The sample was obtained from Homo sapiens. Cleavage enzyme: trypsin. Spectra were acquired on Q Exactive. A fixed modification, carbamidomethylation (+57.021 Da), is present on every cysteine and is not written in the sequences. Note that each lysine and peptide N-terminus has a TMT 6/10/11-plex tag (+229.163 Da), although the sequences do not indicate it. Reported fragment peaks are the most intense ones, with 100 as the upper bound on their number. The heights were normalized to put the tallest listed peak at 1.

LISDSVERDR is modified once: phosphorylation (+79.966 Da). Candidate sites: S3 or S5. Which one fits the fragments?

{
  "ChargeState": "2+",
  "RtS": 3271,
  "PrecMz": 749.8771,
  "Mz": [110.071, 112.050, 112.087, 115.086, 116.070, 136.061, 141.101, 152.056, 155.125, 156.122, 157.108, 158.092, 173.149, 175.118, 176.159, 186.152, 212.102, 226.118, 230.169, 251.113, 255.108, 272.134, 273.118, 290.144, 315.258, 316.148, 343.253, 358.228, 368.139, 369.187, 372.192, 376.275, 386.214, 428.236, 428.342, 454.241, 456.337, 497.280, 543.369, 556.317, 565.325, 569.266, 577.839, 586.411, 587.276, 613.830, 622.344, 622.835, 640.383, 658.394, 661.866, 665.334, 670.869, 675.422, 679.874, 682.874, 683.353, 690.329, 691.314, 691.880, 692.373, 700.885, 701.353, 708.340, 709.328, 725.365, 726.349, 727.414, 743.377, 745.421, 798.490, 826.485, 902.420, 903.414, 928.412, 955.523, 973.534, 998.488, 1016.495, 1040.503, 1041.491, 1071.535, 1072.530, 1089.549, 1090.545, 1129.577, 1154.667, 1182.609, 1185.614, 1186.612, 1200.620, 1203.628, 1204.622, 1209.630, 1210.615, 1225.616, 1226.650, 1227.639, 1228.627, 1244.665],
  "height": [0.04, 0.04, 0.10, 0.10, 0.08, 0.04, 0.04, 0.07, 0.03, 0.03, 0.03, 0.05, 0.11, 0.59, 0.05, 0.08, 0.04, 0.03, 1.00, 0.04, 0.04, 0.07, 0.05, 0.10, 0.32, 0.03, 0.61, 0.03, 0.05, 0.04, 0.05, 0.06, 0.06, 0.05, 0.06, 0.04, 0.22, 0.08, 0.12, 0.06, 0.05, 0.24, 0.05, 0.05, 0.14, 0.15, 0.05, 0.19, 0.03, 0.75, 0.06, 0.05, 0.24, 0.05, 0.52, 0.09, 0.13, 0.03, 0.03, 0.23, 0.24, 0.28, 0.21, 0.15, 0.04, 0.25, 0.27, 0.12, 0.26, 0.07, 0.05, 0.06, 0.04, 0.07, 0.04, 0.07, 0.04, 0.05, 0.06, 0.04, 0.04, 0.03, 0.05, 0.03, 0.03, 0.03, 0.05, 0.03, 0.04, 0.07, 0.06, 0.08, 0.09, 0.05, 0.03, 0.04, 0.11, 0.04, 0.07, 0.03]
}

The evidence from b3 at 543.369 and b4 at 658.394 fits S5 and not S3. It sits on S5: LISDS(ph)VERDR.

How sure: secure, 99%
Explained peaks: 112.087 immonium R-NH3 | 157.108 y1-H2O | 158.092 y1-NH3 | 175.118 y1 | 230.169 intact tag | 272.134 y2-H2O | 273.118 y2-NH3 | 290.144 y2 | 315.258 a1 | 316.148 int. ISD | 343.253 b1 | 372.192 y6-H3PO4++ | 428.236 y3-H2O | 428.342 a2 | 456.337 b2 | 543.369 b3 | 556.317 b8-H3PO4++ | 613.830 b9-H3PO4++ | 640.383 b4-H2O | 658.394 b4 | 700.885 parent-H3PO4++ | 727.414 b5-H3PO4 | 743.377 y6-H3PO4 | 826.485 b6-H3PO4 | 955.523 b7-H3PO4 | 1226.650 b9-H3PO4